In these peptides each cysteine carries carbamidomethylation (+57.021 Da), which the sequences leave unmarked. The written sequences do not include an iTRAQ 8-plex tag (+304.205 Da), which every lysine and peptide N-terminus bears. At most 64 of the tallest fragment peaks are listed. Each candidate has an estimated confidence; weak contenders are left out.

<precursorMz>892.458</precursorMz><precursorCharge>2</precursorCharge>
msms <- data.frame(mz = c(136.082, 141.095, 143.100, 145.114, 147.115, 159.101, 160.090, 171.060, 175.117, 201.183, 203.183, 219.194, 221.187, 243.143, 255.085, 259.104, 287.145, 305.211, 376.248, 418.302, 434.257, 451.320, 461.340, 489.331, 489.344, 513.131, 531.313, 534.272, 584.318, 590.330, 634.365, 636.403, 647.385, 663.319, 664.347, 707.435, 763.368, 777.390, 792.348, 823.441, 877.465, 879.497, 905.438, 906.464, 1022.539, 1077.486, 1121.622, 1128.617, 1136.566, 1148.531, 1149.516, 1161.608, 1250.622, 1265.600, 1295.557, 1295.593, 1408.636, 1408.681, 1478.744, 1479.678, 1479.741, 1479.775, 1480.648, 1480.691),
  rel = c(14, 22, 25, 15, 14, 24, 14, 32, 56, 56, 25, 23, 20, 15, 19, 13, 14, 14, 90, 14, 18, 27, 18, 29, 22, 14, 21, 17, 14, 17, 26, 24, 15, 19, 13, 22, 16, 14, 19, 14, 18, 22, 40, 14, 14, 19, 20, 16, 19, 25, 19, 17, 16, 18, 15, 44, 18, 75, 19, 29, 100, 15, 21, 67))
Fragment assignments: y1 (175.12), tag ion (305.21), b1 (376.25), a2 (461.34), b2 (489.33), y4 (534.27), b3 (636.40), y5 (663.32), b4 (707.44), y6 (792.35), b6 (879.50), y7 (905.44), y9 (1077.49), b8 (1121.62), y10 (1148.53), y11 (1295.59), y12 (1408.68)
Peptide: ALFAGDIEEMVER
Chance of being right: 99%
Modifications: only the fixed ones
Theoretical neutral mass: 1782.9129 Da
Share of listed intensity explained: 35%
Bonds covered: 9 of 12
Organism: Mus musculus

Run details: Taxonomy: Mus musculus. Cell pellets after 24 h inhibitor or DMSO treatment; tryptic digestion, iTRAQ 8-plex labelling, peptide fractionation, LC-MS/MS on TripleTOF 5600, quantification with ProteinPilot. The digestion used trypsin. Mass spectrometer: TripleTOF 5600.